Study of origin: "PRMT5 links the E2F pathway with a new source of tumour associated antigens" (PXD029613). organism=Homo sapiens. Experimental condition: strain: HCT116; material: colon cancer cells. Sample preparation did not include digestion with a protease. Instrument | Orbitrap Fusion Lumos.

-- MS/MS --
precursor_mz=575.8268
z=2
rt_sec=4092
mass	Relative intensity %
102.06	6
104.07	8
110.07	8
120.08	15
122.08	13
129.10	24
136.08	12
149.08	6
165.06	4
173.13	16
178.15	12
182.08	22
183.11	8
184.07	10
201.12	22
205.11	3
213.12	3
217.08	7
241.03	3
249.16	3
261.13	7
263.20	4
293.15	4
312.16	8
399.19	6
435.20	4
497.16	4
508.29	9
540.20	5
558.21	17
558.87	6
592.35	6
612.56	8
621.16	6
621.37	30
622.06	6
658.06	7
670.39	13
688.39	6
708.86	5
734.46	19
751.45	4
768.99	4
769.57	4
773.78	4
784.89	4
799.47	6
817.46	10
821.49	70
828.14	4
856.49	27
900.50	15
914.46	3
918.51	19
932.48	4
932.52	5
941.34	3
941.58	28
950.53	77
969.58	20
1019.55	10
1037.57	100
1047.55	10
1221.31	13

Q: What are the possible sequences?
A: LSESLLRGIY
Certainty: almost certain, 99%

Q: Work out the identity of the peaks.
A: 102.06: imm E; 136.08: imm Y; 173.13: a2; 182.08: y1; 183.11: b2-H2O; 201.12: b2; 217.08: internal SE; 312.16: b3-H2O; 399.19: b4-H2O; 508.29: y4; 621.37: y5; 734.46: y6; 799.47: b7; 821.49: y7; 856.49: b8; 932.52: y8-H2O; 941.58: a9; 950.53: y8; 969.58: b9; 1019.55: y9-H2O; 1037.57: y9

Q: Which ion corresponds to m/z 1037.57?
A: The identity of the m/z 1037.57 peak is y9: the last 9 residues (SESLLRGIY), charge 1+.

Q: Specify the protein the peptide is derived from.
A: Eukaryotic initiation factor 4A-I (EIF4A1, P60842), residues 39 to 48.